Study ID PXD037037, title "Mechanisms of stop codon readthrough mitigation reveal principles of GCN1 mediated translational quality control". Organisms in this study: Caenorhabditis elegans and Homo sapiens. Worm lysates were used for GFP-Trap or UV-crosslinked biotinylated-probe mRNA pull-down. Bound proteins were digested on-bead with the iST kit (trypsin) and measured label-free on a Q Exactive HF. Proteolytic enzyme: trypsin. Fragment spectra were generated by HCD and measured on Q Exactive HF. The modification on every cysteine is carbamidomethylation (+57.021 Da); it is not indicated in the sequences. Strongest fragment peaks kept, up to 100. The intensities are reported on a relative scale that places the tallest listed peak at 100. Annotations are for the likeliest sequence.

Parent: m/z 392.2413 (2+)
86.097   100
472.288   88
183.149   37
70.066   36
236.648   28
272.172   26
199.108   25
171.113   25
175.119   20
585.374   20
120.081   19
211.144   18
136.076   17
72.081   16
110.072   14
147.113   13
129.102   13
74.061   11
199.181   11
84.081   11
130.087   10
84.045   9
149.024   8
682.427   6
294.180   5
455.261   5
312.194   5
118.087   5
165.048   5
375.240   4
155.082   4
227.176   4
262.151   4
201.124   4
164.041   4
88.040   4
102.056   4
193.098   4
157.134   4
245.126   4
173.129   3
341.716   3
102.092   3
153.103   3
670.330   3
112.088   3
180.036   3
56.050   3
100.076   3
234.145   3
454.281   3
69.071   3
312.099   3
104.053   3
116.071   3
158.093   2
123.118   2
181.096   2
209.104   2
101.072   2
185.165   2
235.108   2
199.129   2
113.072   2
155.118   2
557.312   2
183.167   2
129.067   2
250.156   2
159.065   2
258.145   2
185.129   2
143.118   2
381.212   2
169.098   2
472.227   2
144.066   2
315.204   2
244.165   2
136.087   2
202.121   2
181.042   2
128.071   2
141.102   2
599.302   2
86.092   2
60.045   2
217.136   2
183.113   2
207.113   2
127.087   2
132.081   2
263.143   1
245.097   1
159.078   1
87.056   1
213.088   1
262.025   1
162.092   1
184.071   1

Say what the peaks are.
m/z 175.119: y(1) +R
m/z 262.151: y(2) +S
m/z 375.240: y(3) +I
m/z 472.288: y(4) +P
m/z 236.648: y(4)++
m/z 585.374: y(5) +L
m/z 682.427: y(6) +P
m/z 341.716: y(6)++
m/z 199.108: b(2) +TP
m/z 312.194: b(3) +L
m/z 158.093: y(1)-NH3
m/z 245.126: y(2)-NH3
m/z 454.281: y(4)-H2O
m/z 455.261: y(4)-NH3
m/z 181.096: b(2)-H2O
m/z 294.180: b(3)-H2O
m/z 74.061: a(1)
m/z 171.113: a(2)
m/z 173.129: int(IS-CO)
m/z 183.113: int(IS-H2O)
m/z 183.149: int(PL-CO)
m/z 201.124: int(IS)
m/z 211.144: int(PL)
m/z 60.045: immonium S
m/z 70.066: immonium P
m/z 86.097: immonium L/I
m/z 112.088: immonium R-NH3

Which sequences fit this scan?
1. TPLPISR, high

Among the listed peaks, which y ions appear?
y1, y2, y3, y4, y5 and y6.

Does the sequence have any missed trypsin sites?
Missed sites: 0.

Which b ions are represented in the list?
b2 and b3.